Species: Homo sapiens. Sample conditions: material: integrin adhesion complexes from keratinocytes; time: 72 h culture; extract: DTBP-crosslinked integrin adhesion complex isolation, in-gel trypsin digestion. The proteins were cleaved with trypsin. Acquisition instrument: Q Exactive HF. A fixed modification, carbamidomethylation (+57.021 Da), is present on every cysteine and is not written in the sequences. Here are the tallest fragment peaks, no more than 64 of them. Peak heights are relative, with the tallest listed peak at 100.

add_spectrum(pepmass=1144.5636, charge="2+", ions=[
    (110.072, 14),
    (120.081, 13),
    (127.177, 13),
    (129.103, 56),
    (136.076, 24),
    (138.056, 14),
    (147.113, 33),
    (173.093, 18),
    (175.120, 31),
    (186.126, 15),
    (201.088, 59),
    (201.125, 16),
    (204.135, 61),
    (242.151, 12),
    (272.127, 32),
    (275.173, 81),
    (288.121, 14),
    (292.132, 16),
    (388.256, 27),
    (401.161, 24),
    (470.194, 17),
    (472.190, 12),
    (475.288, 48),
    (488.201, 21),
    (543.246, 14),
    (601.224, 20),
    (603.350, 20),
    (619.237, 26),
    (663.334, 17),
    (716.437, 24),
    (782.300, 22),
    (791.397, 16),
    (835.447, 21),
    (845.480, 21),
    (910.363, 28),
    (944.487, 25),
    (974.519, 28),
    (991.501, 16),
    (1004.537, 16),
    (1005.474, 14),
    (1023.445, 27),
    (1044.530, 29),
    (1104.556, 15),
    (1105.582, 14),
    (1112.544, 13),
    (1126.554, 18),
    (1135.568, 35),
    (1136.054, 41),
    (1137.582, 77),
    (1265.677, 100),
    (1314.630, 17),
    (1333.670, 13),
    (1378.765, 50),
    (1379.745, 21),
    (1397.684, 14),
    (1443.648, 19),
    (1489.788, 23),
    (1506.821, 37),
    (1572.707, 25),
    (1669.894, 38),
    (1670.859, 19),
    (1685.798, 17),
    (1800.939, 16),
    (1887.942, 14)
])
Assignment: AEAESMYQIKYEELQSLAGK - 0.99
Mods: none; Mass error: +3.7 ppm; Matched intensity: 80%; Cleavages seen: 18 of 19; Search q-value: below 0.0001; Protein's organism: Homo sapiens
Peak assignments:
- y11, 1265.677
- y3, 275.173
- y10, 1137.582
- y2, 204.135
- b2, 201.088
- y1-H2O, 129.103
- y12, 1378.765
- y5, 475.288
- precursor-NH3 2+, 1136.054
- y14, 1669.894
- y13, 1506.821
- precursor-H2O 2+, 1135.568
- y1, 147.113
- b3, 272.127
- y18 2+, 1044.530
- b8, 910.363
- y9, 974.519
- y4, 388.256
- b9, 1023.445
- b6, 619.237
- b13, 1572.707
- y16 2+, 944.487
- imm. Y, 136.076
- b4, 401.161
- y7, 716.437
- y13-NH3, 1489.788
- b7, 782.300
- y14 2+, 835.447
- b5, 488.201
- y8, 845.480
- y6, 603.350
- b6-H2O, 601.224
- b12, 1443.648
- a2, 173.093
- b14, 1685.798
- b5-H2O, 470.194
- YQ internal, 292.132
- y15, 1800.939
- SL internal, 201.125
- y2-H2O, 186.126
- y16, 1887.942
- AES internal, 288.121
- QI internal, 242.151